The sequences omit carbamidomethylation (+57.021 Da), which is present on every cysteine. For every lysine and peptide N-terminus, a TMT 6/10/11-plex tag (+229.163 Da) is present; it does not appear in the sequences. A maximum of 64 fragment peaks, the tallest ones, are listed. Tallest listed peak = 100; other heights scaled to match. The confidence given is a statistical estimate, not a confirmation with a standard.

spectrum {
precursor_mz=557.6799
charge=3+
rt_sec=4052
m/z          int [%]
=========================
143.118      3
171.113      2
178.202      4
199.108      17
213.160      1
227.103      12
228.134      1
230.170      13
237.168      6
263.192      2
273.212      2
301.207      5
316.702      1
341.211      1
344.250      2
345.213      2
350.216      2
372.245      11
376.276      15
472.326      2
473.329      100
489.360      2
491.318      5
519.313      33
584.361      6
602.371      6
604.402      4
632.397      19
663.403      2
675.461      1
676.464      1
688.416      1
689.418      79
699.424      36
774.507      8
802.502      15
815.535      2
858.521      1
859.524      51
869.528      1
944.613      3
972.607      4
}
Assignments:
376.276	y1
473.329	y2
237.168	y2²⁺
602.371	y3
699.424	y4
350.216	y4²⁺
869.528	y6
301.207	b1
372.245	b2
519.313	b3
632.397	b4
689.418	b5
802.502	b6
859.524	b7
972.607	b8
584.361	y3-H2O
341.211	y4-H2O²⁺
273.212	a1
344.250	a2
491.318	a3
604.402	a4
774.507	a6
944.613	a8
143.118	internal IG-CO
171.113	internal IG
199.108	internal PE-CO
227.103	internal PE
228.134	internal GIG
230.170	whole tag
Potential peptides:
* AAFIGIGLPEPK - 99%
Cleavages seen: 11 of 11 | From protein: Dihydropyrimidine dehydrogenase [NADP(+)] (Dpyd, Q8CHR6) | Protein positions: 278-289 | Species: Mus musculus | Order not shown by the fragments: none

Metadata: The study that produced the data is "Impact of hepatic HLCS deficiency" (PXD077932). The sample was taken from Mus musculus. Conditions of this sample: run type: fraction series; material: liver; genotype: Hlcs floxed; time: 24 h fasted; tmt mix: eGFP-injected control and iCre-injected Hlcs liver knockout; fraction: 24. Digest: trypsin. Instrument: Orbitrap Fusion Lumos; fragmentation: HCD.